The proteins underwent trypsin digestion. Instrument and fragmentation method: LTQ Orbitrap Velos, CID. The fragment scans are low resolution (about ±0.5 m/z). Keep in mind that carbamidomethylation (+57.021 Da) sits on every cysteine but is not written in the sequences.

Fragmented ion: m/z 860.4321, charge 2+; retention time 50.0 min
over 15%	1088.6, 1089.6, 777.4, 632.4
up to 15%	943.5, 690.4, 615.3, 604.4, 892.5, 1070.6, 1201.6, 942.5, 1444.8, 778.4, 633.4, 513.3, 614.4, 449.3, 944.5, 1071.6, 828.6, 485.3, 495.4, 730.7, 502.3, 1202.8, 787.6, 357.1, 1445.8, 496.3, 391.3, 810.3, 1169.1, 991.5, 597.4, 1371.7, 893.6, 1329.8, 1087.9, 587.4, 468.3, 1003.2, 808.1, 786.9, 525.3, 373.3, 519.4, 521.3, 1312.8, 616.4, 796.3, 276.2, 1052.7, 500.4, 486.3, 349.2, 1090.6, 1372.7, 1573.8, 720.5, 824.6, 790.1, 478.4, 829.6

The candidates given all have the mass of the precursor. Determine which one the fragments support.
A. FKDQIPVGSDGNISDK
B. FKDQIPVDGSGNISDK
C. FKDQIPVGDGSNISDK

Which one? B, FKDQIPVDGSGNISDK. Matched ions (b and y): 20 for A, 22 for B and 19 for C.

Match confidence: 99%
Fragment ions: 349.2 = y3; 391.3 = b3; 502.3 = b4-NH3; 604.4 = a5; 614.4 = b5-H2O; 615.3 = b5-NH3 or y6-H2O; 632.4 = b5; 777.4 = y8; 778.4 = y8 isotope; 828.6 = b7; 829.6 = b7 isotope; 892.5 = y9; 893.6 = y9 isotope; 943.5 = b8; 944.5 = b8 isotope; 1088.6 = y11; 1089.6 = y11 isotope; 1201.6 = y12; 1202.8 = y12 isotope; 1371.7 = b13; 1372.7 = b13 isotope; 1444.8 = y14; 1445.8 = y14 isotope; 1573.8 = b15